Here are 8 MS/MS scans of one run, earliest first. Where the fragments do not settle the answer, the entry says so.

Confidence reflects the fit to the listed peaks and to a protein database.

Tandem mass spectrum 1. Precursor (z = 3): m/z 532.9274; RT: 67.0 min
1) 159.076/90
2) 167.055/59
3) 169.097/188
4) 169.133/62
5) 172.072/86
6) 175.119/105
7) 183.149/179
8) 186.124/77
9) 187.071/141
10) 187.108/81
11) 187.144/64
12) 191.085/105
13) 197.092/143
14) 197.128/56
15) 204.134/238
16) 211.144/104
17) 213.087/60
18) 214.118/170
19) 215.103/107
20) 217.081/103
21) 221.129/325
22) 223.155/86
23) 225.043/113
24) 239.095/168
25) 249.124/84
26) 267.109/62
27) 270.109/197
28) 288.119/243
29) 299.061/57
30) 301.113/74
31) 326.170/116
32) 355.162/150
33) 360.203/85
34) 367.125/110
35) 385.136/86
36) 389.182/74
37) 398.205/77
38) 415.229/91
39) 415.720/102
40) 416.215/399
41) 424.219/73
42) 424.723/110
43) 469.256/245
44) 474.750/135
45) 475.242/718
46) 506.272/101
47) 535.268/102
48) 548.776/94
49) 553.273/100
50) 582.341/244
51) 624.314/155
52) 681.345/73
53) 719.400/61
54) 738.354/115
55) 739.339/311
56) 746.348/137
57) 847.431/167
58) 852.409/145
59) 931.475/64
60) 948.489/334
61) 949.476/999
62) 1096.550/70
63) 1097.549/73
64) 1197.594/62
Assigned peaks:
| m/z | ion |
|---|---|
| 204.134 | y2 +GK |
| 416.215 | y4 +PN(+0.98) |
| 553.273 | y5 +H |
| 624.314 | y6 +A |
| 739.339 | y7 +D |
| 949.476 | y9 +PI |
| 475.242 | y9^2 |
| 1096.550 | y10 +F |
| 548.776 | y10^2 |
| 1197.594 | y11 +T |
| 214.118 | b2 +VN |
| 187.108 | y2-NH3 |
| 398.205 | y4-H2O |
| 197.092 | b2-NH3 |
| 186.124 | a2 |
| 270.109 | PN(+0.98)G internal |
| 288.119 | GET internal |
| 301.113 | NGE internal |
| 326.170 | PID internal |
| 1097.549 | y10 iso1 |
Best match: VNGETFPIDAHPN(+0.98)GK
ID confidence: very high, 98%
Precursor error: +1.5 ppm; Order not fixed by the main ion series: V1-N2, G3-E4, P7-I8, P12-N13, G14-K15

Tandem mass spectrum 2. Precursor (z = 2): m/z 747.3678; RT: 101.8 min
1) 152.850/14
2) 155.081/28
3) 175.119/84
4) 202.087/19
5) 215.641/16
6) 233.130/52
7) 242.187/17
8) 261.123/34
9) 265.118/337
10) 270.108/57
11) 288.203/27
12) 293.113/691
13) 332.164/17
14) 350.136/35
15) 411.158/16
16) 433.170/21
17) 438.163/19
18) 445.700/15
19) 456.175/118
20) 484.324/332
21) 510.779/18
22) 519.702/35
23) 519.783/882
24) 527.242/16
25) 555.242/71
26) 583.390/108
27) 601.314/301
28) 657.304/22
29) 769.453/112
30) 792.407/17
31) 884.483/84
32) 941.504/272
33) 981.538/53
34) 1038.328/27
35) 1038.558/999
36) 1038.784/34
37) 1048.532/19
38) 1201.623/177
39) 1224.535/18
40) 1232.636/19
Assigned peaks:
| m/z | ion |
|---|---|
| 175.119 | y1 +R |
| 288.203 | y2 +I |
| 484.324 | y4 +PV |
| 583.390 | y5 +V |
| 769.453 | y6 +E(+57.02) |
| 884.483 | y7 +D |
| 941.504 | y8 +G |
| 1038.558 | y9 +P |
| 519.783 | y9^2 |
| 1201.623 | y10 +Y |
| 601.314 | y10^2 |
| 293.113 | b2 +YE |
| 456.175 | b3 +Y |
| 510.779 | y9-H2O^2 |
| 438.163 | b3-H2O |
| 265.118 | a2 |
| 155.081 | PG internal |
| 233.130 | YP-CO internal |
| 261.123 | YP internal |
| 270.108 | PGD internal |
| 433.170 | YPGD internal |
| 555.242 | PGDE(+57.02)V internal |
Best match: YEYPGDE(+57.02)VPVIR
ID confidence: moderate, 70%
Could also be: other (very low, 30%)

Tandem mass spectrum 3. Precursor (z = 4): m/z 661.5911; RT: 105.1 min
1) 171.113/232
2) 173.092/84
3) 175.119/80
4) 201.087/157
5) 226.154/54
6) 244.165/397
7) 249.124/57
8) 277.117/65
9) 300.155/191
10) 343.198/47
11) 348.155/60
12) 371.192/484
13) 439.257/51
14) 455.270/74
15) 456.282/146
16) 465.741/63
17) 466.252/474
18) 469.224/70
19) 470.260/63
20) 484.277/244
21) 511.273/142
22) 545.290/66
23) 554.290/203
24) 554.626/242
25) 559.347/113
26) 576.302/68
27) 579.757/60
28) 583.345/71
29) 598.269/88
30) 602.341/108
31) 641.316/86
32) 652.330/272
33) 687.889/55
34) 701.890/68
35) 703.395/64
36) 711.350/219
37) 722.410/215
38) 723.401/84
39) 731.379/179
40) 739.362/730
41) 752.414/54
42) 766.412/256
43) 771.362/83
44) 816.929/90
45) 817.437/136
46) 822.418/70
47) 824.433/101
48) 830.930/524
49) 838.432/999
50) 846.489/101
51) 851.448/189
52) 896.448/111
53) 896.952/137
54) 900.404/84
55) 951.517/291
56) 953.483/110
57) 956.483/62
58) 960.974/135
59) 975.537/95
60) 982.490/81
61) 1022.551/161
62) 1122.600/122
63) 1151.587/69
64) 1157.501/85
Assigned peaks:
| m/z | ion |
|---|---|
| 244.165 | y2 +PK |
| 559.347 | y5 +TTL |
| 722.410 | y6 +Y |
| 851.448 | y7 +E |
| 982.490 | y8 +M |
| 956.483 | y16^2 |
| 455.270 | b4 |
| 602.341 | b5 +F |
| 731.379 | b6 +E |
| 701.890 | b12^2 |
| 766.412 | b13^2 +E |
| 511.273 | b13^3 |
| 830.930 | b14^2 +E |
| 554.290 | b14^3 |
| 896.448 | b15^2 +M |
| 960.974 | b16^2 +E |
| 226.154 | y2-H2O |
| 822.418 | b14-NH3^2 |
| 554.626 | b14^3 iso1 |
| 896.952 | b15^2 iso1 |
Best match: RQGIFEPHRLPAEEMEYTTLPK via the M+1 peak
ID confidence: high, 90%
Order not fixed by the main ion series: R1-I4, P7-A12, T18-L20, P21-K22

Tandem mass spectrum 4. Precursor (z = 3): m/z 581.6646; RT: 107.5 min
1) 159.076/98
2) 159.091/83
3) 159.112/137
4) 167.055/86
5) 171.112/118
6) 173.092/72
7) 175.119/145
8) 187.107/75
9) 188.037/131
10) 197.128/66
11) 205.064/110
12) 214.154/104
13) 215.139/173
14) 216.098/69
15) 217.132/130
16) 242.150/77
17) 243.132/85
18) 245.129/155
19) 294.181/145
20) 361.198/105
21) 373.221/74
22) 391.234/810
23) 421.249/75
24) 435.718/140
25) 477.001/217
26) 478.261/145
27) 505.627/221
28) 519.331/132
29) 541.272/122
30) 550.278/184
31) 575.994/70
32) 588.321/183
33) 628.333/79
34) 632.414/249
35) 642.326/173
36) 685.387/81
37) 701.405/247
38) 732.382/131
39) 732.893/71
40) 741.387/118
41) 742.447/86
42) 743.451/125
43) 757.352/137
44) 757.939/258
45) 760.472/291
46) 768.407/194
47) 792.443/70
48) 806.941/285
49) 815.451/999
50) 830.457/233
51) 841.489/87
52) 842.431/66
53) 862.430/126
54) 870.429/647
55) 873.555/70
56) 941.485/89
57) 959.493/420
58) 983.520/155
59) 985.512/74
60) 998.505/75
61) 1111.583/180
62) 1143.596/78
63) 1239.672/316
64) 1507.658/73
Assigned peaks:
| m/z | ion |
|---|---|
| 294.181 | y2 +FK |
| 391.234 | y3 +P |
| 519.331 | y4 +K |
| 632.414 | y5 +L |
| 760.472 | y6 +Q |
| 873.555 | y7 +I |
| 757.939 | y12^2 |
| 505.627 | y12^3 |
| 815.451 | y13^2 +N(+0.98) |
| 741.387 | b6 |
| 870.429 | b7 +E |
| 435.718 | b7^2 |
| 983.520 | b8 +I |
| 1111.583 | b9 +Q |
| 373.221 | y3-H2O |
| 743.451 | y6-NH3 |
| 806.941 | y13-NH3^2 |
| 842.431 | a7 |
| 575.994 | prec-NH3^3 |
| 214.154 | IQ-CO internal |
| 215.139 | LE-CO internal |
| 217.132 | PF-CO internal |
| 242.150 | IQ internal |
| 243.132 | LE internal |
| 245.129 | PF internal |
Best match: IN(+0.98)NRLEEIQLKPFK
ID confidence: high, 95%
Precursor error: -0.4 ppm; Order not fixed by the main ion series: N3-E6, F13-K14

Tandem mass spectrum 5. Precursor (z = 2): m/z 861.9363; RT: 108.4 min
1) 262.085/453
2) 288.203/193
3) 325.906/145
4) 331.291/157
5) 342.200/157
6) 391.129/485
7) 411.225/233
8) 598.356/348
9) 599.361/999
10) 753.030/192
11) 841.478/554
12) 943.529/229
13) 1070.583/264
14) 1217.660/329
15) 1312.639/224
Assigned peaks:
| m/z | ion |
|---|---|
| 841.478 | y8 |
| 1070.583 | y10 +QT |
| 1217.660 | y11 +F |
| 262.085 | b2 +M(+15.99)N |
| 391.129 | b3 +E |
| 598.356 | y6-H2O |
| 599.361 | y6-H2O iso1 |
Best match: M(+15.99)NELFQTPQVEAGIK via the M+2 peak
ID confidence: high, 90%
Order not fixed by the main ion series: M1-N2, Q6-T7, P8-K15

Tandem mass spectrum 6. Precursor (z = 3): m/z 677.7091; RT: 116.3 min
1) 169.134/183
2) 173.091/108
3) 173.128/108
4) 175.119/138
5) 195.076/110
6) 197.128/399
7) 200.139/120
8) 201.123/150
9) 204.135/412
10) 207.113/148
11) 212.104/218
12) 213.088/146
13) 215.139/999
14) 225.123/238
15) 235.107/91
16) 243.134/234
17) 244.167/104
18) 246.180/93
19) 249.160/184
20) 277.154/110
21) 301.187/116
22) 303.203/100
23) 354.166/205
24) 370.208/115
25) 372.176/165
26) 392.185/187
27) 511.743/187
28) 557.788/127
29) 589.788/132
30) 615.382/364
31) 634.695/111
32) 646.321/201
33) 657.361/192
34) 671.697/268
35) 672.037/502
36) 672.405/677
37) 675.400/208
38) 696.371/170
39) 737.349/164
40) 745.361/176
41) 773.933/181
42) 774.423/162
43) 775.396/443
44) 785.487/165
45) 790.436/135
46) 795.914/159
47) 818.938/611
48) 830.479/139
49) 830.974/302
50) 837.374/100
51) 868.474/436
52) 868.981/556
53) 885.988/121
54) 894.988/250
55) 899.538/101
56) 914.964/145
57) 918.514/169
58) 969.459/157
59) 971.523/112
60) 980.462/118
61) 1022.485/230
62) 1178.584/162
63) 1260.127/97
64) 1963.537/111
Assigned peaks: none made
Best match: no peptide assigned

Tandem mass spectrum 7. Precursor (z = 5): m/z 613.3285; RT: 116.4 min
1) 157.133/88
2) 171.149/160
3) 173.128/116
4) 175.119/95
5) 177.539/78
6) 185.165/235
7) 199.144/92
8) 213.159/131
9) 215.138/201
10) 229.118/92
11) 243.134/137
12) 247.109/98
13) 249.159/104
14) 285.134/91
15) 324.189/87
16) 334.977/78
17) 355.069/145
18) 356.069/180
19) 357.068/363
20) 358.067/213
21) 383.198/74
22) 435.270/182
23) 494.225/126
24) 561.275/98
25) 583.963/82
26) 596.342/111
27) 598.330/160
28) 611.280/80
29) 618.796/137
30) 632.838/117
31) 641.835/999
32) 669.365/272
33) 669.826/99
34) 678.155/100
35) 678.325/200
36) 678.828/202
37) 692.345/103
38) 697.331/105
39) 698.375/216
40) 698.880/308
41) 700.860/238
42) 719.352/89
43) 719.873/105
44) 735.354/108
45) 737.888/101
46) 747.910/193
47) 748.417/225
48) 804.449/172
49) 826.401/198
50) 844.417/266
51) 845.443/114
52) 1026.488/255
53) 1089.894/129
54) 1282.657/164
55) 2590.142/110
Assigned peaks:
| m/z | ion |
|---|---|
| 1282.657 | y11 |
| 641.835 | y11^2 |
| 698.375 | y12^2 +L |
| 747.910 | y13^2 +V |
| 804.449 | y14^2 +L |
| 844.417 | b7 |
| 678.325 | b12^2 |
| 826.401 | b7-H2O |
| 618.796 | b11-H2O^2 |
| 249.159 | a2 |
| 678.828 | b12^2 iso1 |
| 698.880 | y12^2 iso1 |
| 748.417 | y13^2 iso1 |
Best match: YLIHSETPPSETVLVLPSDHLIKDTEK via the M+1 peak
ID confidence: low, 60%
Could also be: other (low, 40%)

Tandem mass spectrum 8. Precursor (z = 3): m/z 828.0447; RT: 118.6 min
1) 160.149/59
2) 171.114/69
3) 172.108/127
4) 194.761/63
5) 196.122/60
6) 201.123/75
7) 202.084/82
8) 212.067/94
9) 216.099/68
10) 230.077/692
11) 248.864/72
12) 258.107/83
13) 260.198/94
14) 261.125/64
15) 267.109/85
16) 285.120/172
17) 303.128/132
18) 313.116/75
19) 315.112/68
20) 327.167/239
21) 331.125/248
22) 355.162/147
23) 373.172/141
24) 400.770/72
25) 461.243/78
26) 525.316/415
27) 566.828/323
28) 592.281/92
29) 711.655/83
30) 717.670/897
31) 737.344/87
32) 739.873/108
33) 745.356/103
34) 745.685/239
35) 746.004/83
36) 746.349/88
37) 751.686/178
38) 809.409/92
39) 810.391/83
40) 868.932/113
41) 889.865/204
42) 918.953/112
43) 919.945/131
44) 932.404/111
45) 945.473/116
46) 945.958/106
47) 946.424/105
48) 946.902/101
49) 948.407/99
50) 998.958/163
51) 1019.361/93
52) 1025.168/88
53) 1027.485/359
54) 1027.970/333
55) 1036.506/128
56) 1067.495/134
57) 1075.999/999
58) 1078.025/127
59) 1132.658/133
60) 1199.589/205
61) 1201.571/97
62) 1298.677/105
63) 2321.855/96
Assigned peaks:
| m/z | ion |
|---|---|
| 260.198 | y2 +LK |
| 1132.658 | y9 |
| 566.828 | y9^2 |
| 739.873 | y12^2 +AC(+57.02)D |
| 918.953 | y15^2 +TQE |
| 998.958 | y16^2 +C(+57.02) |
| 1027.485 | y17^2 +G |
| 1075.999 | y18^2 +P |
| 717.670 | y18^3 |
| 230.077 | b2 +DN |
| 331.125 | b3 +T |
| 1067.495 | y18-NH3^2 |
| 212.067 | b2-H2O |
| 313.116 | b3-H2O |
| 202.084 | a2 |
| 303.128 | a3 |
| 315.112 | PGC(+57.02) internal |
Best match: DNTPGC(+57.02)TQEAC(+57.02)DFRDNLNLLK via the M+1 peak
ID confidence: high, 90%
Order not fixed by the main ion series: D1-N2, T7-E9, A10-D12, F13-L19, L20-K21

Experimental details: The biological material was derived from Aquifex aeolicus. Sample details: strain: VF5; material: cells; medium: SME mineral medium with H2/CO2 and thiosulfate; time: late exponential phase; extract: soluble fraction. Digestion: trypsin. Mass spectrometer Q Exactive, fragmentation HCD.